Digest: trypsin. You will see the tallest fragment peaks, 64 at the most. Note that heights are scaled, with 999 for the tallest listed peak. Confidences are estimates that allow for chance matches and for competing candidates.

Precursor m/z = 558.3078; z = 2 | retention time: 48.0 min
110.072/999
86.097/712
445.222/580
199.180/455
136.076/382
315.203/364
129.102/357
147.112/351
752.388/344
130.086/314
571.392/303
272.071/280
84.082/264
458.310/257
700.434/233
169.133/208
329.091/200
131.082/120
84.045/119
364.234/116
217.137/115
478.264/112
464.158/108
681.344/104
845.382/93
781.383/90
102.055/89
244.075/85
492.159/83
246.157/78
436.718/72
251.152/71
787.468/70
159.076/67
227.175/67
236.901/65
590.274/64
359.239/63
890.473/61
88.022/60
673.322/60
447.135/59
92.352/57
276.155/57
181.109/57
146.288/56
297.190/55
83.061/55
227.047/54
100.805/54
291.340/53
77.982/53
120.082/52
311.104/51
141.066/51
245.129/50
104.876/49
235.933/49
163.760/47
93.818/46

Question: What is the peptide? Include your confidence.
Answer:
1. LLHAYELEK, probability 0.95

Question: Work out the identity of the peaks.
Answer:
ion	m/z
imm. E-H2O	84.05
imm. K-NH3	84.08
imm. L/I	86.10
imm. E	102.06
imm. H	110.07
y1-H2O	129.10
y1-NH3	130.09
imm. Y	136.08
y1	147.11
a2	199.18
b2	227.18
int LH	251.15
y2	276.16
b3	364.23
y7++	445.22
y5	681.34
y6	752.39